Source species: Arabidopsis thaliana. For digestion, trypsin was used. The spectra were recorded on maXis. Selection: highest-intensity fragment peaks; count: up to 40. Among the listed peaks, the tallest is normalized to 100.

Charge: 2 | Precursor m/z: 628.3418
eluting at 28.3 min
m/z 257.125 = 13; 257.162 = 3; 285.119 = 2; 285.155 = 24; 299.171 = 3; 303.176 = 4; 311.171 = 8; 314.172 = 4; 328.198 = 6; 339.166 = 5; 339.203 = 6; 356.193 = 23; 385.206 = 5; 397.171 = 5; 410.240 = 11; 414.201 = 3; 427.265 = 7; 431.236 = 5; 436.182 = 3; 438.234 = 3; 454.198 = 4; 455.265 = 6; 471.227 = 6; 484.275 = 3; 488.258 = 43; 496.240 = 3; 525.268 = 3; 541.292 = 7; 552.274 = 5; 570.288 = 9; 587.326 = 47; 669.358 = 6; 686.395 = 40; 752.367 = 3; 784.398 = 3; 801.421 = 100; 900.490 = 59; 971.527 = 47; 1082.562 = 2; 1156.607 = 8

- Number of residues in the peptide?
  Peptide length = 13 residues.

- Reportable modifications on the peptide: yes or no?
  No modifications to list.

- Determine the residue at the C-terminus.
  Arginine (R)

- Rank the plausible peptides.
  * VGQAVDVVGQAGR [firm]

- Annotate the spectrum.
  int(GQA) at 257.125; a3 at 257.162; b3 at 285.155; int(QAV) at 299.171; y3 at 303.176; int(VDV) at 314.172; a4 at 328.198; b4-NH3 at 339.166; b4 at 356.193; int(AVDV) at 385.206; int(QAVD) at 414.201; a5 at 427.265; y4 at 431.236; b5-NH3 at 438.234; b5 at 455.265; y5-NH3 at 471.227; y5 at 488.258; y11-H2O²⁺ at 541.292; b6-H2O at 552.274; b6 at 570.288; y6 at 587.326; b7 at 669.358; y7 at 686.395; y8-NH3 at 784.398; y8 at 801.421; y9 at 900.490; y10 at 971.527; y11-NH3 at 1082.562; y12 at 1156.607

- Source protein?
  26S proteasome non-ATPase regulatory subunit 2 homolog A (RPN1A, Q9SIV2), residues 828 to 840; it is shared, with other genes numbering 3.